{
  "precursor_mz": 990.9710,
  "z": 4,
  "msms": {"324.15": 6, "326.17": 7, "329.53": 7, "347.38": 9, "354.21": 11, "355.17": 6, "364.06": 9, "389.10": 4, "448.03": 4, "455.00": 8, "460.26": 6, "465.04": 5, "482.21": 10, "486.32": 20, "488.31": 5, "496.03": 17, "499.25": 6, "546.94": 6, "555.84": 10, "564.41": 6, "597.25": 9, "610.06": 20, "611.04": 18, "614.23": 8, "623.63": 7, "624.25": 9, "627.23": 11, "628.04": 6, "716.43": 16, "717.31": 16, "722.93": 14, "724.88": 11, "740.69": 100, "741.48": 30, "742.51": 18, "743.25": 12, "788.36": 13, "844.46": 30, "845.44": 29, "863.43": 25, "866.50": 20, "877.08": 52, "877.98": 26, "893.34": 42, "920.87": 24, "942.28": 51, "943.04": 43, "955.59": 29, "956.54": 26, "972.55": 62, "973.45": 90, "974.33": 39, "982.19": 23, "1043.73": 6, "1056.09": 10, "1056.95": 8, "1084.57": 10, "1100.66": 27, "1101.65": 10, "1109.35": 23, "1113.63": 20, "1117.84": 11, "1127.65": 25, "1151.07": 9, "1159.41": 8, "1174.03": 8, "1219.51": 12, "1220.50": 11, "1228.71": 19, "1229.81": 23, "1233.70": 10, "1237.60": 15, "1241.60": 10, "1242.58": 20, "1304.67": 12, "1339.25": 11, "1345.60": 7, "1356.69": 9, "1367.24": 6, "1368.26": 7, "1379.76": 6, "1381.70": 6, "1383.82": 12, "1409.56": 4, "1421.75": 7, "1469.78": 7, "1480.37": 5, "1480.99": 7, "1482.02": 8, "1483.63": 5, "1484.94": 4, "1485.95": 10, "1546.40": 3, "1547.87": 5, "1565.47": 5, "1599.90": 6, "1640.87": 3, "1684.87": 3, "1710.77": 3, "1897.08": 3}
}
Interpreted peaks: 486.32 y4 | 614.23 y5 +Q | 1127.65 y9 | 564.41 y9++ | 1383.82 y11 +QQ | 1367.24 y22++ | 460.26 b4 | 716.43 b6 +QQ | 844.46 b7 +Q | 972.55 b8 +Q | 1100.66 b9 +Q | 1228.71 b10 +Q | 1356.69 b11 +Q | 1056.09 b17++ | 1482.02 b24++ | 597.25 y5-NH3 | 1237.60 y10-H2O | 955.59 b8-NH3 | 1101.65 b9 isotope
Proposed peptides:
  FQALQQQQQQQQNQQQQNQQPQQQQQQ(deam)QQNPK (very low)
  FQALQQQQQQQQ(deam)NQQQQNQQPQQQQQQQQNPK (very low)
  FQALQQQQQQQQNQQQQNQQPQQQQ(deam)QQQQNPK (very low)
  FQALQQQQQQQQNQQQQNQQPQQQ(deam)QQQQQNPK (very low)
The fragments leave the site open.
Measured neutral mass: 3959.855 Da

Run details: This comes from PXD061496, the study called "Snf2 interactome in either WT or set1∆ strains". This one is from Saccharomyces cerevisiae. Conditions of this sample: material: Snf2-GFP affinity purification; extract: GFP nanobody pull-down, in-gel trypsin digest. Proteins were digested with trypsin. Which instrument? Orbitrap Fusion. The fragment scans are low resolution (about ±0.5 m/z).